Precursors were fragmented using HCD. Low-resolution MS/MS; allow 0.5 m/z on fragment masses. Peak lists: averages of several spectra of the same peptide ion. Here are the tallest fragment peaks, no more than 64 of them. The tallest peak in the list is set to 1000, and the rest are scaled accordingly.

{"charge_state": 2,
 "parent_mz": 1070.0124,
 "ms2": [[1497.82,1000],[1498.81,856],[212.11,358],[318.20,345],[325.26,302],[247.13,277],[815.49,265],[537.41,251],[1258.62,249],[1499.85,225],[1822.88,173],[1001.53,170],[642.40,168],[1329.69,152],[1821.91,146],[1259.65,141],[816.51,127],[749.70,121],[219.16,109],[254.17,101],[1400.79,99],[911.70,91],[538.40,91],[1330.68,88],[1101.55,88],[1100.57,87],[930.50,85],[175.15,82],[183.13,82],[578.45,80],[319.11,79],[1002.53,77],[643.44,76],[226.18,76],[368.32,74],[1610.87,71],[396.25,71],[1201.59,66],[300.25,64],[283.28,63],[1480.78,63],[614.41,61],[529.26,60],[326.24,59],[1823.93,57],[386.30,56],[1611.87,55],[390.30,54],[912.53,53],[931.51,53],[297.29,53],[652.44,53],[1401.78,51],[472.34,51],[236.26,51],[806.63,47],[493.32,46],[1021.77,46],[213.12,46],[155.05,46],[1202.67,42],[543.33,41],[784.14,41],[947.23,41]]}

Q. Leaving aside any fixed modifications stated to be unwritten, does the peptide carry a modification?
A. Yes, the peptide has oxidation on M1.

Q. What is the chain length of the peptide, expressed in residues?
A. Peptide length = 20 residues.

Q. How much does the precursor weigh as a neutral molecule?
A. By the relation M = (m/z − 1.00728) × 2, M is 2138.010 Da.

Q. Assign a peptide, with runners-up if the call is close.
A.
1) M[+15.9949]VAPNLPAAGTVADYDFSQR (99%)

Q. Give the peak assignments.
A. 175.15: y1 +R, 390.30: y3 +SQ, 537.41: y4 +F, 652.44: y5 +D, 815.49: y6 +Y, 930.50: y7 +D, 1001.53: y8 +A, 1100.57: y9 +V, 1201.59: y10 +T, 1258.62: y11 +G, 1329.69: y12 +A, 1400.79: y13 +A, 1497.82: y14 +P, 749.70: y14++, 1610.87: y15 +L, 1821.91: y17 +PN, 911.70: y17++, 947.23: y18++ +A, 247.13: b2 +M[+15.9949]V, 318.20: b3 +A, 529.26: b5 +PN, 642.40: b6 +L, 1480.78: y14-NH3, 300.25: b3-H2O, 219.16: a2, 614.41: a6, 538.40: y4 M+1, 643.44: b6 M+1, 816.51: y6 M+1, 931.51: y7 M+1, 1002.53: y8 M+1, 1202.67: y10 M+1, 1259.65: y11 M+1, 1330.68: y12 M+1, 1401.78: y13 M+1, 1498.81: y14 M+1, 1611.87: y15 M+1, 1822.88: y17 M+1

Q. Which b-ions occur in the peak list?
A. b2, b3, b5 and b6.

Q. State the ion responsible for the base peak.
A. m/z 1497.82 represents y14, namely the last 14 residues (PAAGTVADYDFSQR), charge 1+.

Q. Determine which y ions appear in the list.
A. y1, y3, y4, y5, y6, y7, y8, y9, y10, y11, y12, y13, y14, y15, y17 and y18.

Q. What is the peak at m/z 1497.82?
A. At m/z 1497.82 the ion is y14, which denotes the last 14 residues (PAAGTVADYDFSQR), charge 1+.